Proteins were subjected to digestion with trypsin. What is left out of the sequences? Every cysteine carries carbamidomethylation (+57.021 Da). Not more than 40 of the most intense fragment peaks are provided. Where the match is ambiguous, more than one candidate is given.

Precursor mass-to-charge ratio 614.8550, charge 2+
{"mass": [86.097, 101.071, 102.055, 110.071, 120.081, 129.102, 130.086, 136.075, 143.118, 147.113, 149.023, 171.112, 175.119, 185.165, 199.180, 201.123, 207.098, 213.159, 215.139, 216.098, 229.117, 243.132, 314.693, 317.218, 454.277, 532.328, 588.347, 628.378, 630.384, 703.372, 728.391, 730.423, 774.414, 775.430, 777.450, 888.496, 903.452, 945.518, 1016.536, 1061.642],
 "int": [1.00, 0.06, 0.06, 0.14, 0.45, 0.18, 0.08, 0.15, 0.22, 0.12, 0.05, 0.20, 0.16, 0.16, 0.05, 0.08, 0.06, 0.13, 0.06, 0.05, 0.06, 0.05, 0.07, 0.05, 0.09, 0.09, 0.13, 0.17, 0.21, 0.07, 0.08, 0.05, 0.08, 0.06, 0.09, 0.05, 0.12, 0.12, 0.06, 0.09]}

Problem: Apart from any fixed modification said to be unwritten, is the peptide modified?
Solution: No, there is none to report.

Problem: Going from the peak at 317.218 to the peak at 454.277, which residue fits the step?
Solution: The step is 137.059; histidine (H) has residue mass 137.059 and matches it.

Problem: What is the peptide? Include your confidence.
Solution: LGLGSAYLHGLK
Match confidence: firm

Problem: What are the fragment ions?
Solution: {"imm(L/I)": 86.10, "a2": 143.12, "b2": 171.11, "y1-18": 129.10, "imm(Y)": 136.08, "imm(H)": 110.07, "y1": 147.11, "y9": 945.52, "y4": 454.28, "y1-17": 130.09, "b8": 775.43, "int GSA": 216.10, "y6": 730.42, "y8": 888.50, "y3": 317.22}

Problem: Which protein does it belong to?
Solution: Dolichol-phosphate mannosyltransferase subunit 1 (DPM, Q9GYZ1), residues 73 to 84 (not unique: other genes encoding it, 1).

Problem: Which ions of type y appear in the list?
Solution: y1, y3, y4, y6, y8 and y9.

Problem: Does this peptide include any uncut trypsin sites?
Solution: No.